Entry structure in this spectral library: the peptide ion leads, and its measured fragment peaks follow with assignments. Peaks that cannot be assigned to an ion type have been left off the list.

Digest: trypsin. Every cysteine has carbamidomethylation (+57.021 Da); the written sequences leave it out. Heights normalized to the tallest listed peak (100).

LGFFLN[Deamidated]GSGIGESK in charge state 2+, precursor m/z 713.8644
120.0808 100 Imm-F
129.1022 79 y1-H2O
147.1127 29 y1
234.1442 7 y2
286.1390 7 internal LN[Deamidated]G
318.1806 37 b3
352.1645 8 internal GFF
420.2086 24 y4
437.2564 7 a4
465.2488 8 b4
734.3661 22 y8
831.3817 9 y9-H2O
849.3926 83 y9
962.4769 48 y10
1109.5374 24 y11
Confidence: 99%